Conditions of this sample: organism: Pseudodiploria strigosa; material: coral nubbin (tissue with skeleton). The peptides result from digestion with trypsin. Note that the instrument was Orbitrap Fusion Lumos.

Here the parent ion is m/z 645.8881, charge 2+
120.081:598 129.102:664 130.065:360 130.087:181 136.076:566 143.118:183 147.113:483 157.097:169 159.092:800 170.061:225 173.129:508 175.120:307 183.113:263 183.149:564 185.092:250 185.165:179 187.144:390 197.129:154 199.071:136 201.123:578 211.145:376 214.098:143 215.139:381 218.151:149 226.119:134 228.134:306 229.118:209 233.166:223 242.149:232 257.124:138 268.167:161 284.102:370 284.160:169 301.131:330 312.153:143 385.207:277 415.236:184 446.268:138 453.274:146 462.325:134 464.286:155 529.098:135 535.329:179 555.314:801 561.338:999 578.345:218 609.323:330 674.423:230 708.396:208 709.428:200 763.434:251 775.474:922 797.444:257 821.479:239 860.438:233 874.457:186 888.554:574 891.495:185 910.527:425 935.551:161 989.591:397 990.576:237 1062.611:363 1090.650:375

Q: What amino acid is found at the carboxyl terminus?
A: K, that is, lysine.

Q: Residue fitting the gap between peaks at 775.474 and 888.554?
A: That is a gap of 113.080, so it matches leucine or isoleucine (L/I) (residue mass 113.084).

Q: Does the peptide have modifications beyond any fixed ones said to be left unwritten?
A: No, none.

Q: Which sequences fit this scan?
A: VTTTITLPFGIK
Conf.: near certain, 99%

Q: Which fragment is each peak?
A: y1 = 147.113; y4 = 464.286; y5 = 561.338; y6 = 674.423; y7 = 775.474; y8 = 888.554; y10 = 1090.650; b2 = 201.123; y1-H2O = 129.102; y1-NH3 = 130.087; b2-H2O = 183.113; b3-H2O = 284.160; b4-H2O = 385.207; a2 = 173.129; internal-LPFG = 415.236; immonium F = 120.081

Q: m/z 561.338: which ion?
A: The signal at m/z 561.338 corresponds to y5, namely the last 5 residues (PFGIK), charge 1+.

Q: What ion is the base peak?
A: The ion at m/z 561.338 is y5, corresponding to the last 5 residues (PFGIK), charge 1+.

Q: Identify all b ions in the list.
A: b2.